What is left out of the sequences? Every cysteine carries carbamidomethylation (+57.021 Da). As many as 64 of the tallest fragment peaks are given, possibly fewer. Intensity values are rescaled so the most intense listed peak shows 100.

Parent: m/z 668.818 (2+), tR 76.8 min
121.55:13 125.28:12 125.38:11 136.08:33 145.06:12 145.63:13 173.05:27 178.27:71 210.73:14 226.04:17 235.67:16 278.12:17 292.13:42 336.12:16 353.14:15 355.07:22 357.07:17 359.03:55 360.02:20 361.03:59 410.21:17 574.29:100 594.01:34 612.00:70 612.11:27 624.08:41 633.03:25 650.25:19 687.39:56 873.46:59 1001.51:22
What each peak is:
  574.29 y5
  873.46 y7 +WI
  1001.51 y8 +Q
  173.05 b1 +[Carbamyl]-E
  336.12 b2 +Y
  650.25 b4 +QW
  145.06 a1
  136.08 Y immonium
Top candidate: [Carbamyl]-EYQWIGLNDR (prob. 0.90)
Molecular formula: C59H85N17O19
Calculated mass: 1335.6208 Da
Matched intensity: 30%
Bonds covered: 5 of 9
Protein: Brevican core protein (Bcan, Q61361)
Location: 717-726
Observed mass: 1335.621 Da
Residues whose order the peaks leave open: G6-R10

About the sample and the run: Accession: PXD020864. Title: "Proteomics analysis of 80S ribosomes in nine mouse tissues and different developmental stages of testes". Taxonomy: Mus musculus. Enzymatic digestion was performed using trypsin. Instrument and fragmentation method: Orbitrap Fusion Lumos, HCD.